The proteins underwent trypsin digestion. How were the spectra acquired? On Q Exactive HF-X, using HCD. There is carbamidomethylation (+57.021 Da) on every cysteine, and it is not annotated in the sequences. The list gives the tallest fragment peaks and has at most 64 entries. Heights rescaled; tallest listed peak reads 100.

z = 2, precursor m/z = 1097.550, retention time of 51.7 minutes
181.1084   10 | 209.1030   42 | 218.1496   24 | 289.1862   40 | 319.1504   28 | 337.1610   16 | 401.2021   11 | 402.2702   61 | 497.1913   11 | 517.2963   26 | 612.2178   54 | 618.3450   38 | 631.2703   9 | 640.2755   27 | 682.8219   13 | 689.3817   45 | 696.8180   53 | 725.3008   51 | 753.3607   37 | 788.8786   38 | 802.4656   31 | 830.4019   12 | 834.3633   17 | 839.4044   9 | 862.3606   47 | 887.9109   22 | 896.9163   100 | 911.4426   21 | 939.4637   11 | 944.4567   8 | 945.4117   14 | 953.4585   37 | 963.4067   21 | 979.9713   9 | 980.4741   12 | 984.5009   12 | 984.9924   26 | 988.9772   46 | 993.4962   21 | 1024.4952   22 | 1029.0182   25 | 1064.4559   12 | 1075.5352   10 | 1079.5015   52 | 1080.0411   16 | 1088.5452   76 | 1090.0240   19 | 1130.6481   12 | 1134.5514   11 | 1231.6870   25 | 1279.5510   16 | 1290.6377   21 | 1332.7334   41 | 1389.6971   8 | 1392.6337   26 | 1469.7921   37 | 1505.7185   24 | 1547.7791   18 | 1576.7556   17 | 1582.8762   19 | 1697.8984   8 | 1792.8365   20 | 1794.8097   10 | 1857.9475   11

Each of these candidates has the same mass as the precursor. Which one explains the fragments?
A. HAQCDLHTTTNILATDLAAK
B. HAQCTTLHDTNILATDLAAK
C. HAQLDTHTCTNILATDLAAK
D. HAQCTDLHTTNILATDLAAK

A, that is, HAQCDLHTTTNILATDLAAK. Number of matched b and y ions: 38 for A, 30 for B, 28 for C and 32 for D.

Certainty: 99%
Interpreted peaks:
mz,ion
218.1496,y2
289.1862,y3
402.2702,y4
517.2963,y5
618.3450,y6
689.3817,y7
802.4656,y8
1130.6481,y11
1231.6870,y12
1332.7334,y13
1469.7921,y14
1582.8762,y15
1697.8984,y16
1857.9475,y17
993.4962,y18++
1029.0182,y19++
209.1030,b2
337.1610,b3
497.1913,b4
612.2178,b5
725.3008,b6
862.3606,b7
963.4067,b8
1064.4559,b9
1279.5510,b11
640.2755,b11++
1392.6337,b12
696.8180,b12++
1505.7185,b13
753.3607,b13++
1576.7556,b14
788.8786,b14++
839.4044,b15++
1792.8365,b16
896.9163,b16++
953.4585,b17++
988.9772,b18++
1024.4952,b19++
984.5009,y18-H2O++
984.9924,y18-NH3++
319.1504,b3-H2O
631.2703,b11-H2O++
830.4019,b15-H2O++
887.9109,b16-H2O++
944.4567,b17-H2O++
979.9713,b18-H2O++
181.1084,a2
834.3633,a7
1088.5452,prec-H2O++
401.2021,int LATD
980.4741,b18-H2O++ isotope